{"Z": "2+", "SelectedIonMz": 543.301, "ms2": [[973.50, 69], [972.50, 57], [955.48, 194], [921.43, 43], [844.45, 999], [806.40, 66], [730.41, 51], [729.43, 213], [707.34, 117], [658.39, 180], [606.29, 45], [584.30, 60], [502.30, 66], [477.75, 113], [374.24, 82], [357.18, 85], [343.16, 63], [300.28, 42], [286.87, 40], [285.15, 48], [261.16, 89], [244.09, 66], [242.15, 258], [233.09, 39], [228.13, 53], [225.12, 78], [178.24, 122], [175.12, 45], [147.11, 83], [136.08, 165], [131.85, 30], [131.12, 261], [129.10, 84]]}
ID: LQDAGVQLNK (confidence 0.99)
Modifications: none
Elemental formula: C46H80N14O16
Monoisotopic mass: 1084.5877 Da
Matched intensity: 73%
Bond coverage: 8 of 9
Taxon: Trichoplusia ni
Neutral mass: 1084.587 Da
Peak annotations: {"y1-H2O": 129.10, "y1": 147.11, "b2-NH3": 225.12, "internal-VQ": 228.13, "b2": 242.15, "internal-QD": 244.09, "y2": 261.16, "internal-GVQ": 285.15, "internal-DAGV": 343.16, "b3": 357.18, "y3": 374.24, "y9-H2O++": 477.75, "y4": 502.30, "b6": 584.30, "y6": 658.39, "y7": 729.43, "y8": 844.45, "y9-NH3": 955.48, "y9": 972.50, "y9 isotope": 973.50}

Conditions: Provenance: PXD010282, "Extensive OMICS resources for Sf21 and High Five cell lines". The study covers Spodoptera frugiperda and Trichoplusia ni. Conditions of this sample: strain: High Five; material: cells; extract: tryptic peptides, high pH reversed-phase prefractionated; method: MaxQuant Andromeda peak list, HCD FTMS. Protease used: trypsin. The software merged each recognised isotope cluster into one peak at charge 1.